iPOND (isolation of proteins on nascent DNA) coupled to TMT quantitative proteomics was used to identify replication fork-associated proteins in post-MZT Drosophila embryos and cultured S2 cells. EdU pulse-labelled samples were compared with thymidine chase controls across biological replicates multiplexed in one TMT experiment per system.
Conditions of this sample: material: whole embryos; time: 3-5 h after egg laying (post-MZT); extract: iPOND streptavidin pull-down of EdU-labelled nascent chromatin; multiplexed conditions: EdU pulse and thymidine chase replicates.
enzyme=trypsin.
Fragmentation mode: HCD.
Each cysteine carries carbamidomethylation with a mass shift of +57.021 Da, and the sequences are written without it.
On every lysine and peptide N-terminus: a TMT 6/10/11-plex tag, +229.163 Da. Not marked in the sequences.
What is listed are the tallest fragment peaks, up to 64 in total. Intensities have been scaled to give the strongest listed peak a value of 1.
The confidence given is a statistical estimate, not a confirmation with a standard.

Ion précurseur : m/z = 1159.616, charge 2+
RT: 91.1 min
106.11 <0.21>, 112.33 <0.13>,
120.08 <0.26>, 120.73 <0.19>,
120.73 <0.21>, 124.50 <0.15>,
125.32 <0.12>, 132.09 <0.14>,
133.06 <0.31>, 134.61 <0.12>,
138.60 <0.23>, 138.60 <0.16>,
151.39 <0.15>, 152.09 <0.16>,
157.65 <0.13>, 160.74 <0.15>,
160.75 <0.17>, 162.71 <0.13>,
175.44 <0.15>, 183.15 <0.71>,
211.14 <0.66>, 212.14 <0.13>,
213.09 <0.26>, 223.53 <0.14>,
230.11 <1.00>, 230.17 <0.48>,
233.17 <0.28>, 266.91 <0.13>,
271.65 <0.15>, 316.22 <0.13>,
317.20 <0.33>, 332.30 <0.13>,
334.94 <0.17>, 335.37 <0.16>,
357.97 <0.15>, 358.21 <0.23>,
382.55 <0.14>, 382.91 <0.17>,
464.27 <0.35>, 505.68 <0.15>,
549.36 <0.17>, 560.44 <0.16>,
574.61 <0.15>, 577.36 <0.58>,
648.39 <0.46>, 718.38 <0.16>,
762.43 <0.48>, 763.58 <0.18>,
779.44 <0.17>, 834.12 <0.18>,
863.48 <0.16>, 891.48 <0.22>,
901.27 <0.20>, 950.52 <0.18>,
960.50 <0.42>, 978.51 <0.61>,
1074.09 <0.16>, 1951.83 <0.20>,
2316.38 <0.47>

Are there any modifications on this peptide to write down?
No, there is none to report.

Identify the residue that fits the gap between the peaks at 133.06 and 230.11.
The spacing comes out at 97.05. That corresponds to proline (P), residue mass 97.05.

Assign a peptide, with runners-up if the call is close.
SFLANESIVNNAPIFIEPN - 0.99

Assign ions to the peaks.
120.08 [immonium F]; 133.06 [y1]; 213.09 [y2-NH3]; 230.11 [y2]; 230.17 [whole tag]; 317.20 [b1]; 358.21 [int. PIF]; 464.27 [b2]; 549.36 [a3]; 577.36 [b3]; 648.39 [b4]; 762.43 [b5]; 863.48 [a6]; 891.48 [b6]; 950.52 [a7]; 960.50 [b7-H2O]; 978.51 [b7]